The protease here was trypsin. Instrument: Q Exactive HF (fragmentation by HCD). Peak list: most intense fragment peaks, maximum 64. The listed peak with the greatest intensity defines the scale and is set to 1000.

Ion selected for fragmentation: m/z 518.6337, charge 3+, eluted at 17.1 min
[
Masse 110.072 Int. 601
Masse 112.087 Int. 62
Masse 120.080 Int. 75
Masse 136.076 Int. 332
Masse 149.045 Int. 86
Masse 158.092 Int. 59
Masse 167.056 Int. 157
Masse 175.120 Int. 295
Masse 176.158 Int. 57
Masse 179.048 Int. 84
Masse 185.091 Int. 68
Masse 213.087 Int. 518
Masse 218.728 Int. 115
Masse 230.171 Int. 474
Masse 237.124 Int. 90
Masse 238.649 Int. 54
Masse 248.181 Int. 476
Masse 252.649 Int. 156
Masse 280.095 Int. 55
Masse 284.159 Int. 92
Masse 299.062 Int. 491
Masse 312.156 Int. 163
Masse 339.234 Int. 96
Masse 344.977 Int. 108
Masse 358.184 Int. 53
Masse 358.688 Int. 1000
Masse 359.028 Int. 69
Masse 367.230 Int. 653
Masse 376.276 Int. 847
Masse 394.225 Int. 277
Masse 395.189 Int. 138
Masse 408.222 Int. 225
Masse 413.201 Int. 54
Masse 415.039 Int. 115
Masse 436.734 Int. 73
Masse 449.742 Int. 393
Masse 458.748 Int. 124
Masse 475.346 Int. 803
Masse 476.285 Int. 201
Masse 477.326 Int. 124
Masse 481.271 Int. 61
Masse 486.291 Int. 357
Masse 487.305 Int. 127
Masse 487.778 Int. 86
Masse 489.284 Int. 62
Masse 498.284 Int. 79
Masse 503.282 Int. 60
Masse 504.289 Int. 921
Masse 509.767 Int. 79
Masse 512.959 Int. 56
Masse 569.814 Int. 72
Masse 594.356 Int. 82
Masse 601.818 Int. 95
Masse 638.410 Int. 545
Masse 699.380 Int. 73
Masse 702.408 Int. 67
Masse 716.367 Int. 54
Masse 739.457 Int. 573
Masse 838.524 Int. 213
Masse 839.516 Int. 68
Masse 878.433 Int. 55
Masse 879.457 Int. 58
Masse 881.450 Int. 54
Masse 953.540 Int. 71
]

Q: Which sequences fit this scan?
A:
  [+229.1629]-HHPDVTYVK[+229.1629] [high]

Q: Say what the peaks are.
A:
mz,ion
376.276,y1
475.346,y2
638.410,y3
739.457,y4
838.524,y5
367.230,b1
504.289,b2
252.649,b2++
716.367,b4
358.688,b4++
408.222,b5++
458.748,b6++
449.742,b6-H2O++
339.234,a1
512.959,precursor-NH3+++
185.091,internal-PD-CO
213.087,internal-PD
312.156,internal-PDV
413.201,internal-PDVT
110.072,H immonium
136.076,Y immonium
230.171,tag ion

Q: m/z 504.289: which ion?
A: The ion b2 gives the peak at m/z 504.289; it corresponds to the first 2 residues (HH), charge 1+.

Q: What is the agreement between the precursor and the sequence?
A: The error is +1.6 ppm relative to the theoretical m/z of 518.6329.